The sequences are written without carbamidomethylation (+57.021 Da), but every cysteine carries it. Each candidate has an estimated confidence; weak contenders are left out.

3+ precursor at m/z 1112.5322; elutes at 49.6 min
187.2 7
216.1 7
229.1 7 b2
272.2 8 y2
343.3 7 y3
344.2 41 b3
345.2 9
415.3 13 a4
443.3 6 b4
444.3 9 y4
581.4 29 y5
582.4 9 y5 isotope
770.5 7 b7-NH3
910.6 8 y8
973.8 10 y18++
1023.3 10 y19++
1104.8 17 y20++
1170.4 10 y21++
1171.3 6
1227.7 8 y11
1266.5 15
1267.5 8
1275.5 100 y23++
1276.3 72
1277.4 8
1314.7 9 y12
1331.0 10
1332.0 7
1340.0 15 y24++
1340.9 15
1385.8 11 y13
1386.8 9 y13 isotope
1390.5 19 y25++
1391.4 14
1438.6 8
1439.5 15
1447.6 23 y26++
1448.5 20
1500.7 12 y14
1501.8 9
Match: LDDVNTEPLMYVETSKDASSTELTDHTAPR - 99%
PTMs: none; Chemical formula: C140H223N37O55S; Calculated mass: 3334.5511 Da; Precursor mass error: +7.1 ppm; Matched intensity: 63%; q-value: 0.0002; From protein: Uncharacterized protein (Tb11.39.0010, Q386X1); Neutral mass: 3334.575 Da

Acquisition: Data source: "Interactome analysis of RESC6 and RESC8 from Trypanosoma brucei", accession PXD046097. Source organism: Trypanosoma brucei. Digestion protease: trypsin. Which instrument and fragmentation? Orbitrap Fusion Lumos and HCD. Fragment masses are of low resolution, good to about 0.5 m/z.